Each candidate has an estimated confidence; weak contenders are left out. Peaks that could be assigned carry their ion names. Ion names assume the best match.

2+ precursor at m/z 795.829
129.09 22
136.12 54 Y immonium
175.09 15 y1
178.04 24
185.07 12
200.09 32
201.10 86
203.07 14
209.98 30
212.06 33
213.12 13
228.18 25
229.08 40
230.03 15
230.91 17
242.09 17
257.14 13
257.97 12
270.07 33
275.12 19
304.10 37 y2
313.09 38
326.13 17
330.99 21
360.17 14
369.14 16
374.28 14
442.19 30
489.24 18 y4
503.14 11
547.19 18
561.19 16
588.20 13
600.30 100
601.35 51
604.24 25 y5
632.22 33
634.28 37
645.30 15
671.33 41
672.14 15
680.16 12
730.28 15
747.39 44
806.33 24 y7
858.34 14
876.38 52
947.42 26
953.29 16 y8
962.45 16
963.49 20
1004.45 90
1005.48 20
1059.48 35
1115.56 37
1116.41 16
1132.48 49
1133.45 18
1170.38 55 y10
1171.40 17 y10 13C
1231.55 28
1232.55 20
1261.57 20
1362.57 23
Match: GTYVGC[+57.0215]FSDDGQER, 90%
Modified residues: carbamidomethylation on C6
Formula: C65H95N19O26S
Calculated monoisotopic mass: 1589.6416 Da
Matched intensity: 15%
Bonds covered: 7 of 13
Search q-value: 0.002
Stretches of unproven order: G1-V4, G5-C6, S8-D9, G11-Q12

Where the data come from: The protease used was trypsin. The fragmentation method was HCD. Fragment m/z values are accurate only to about 0.5.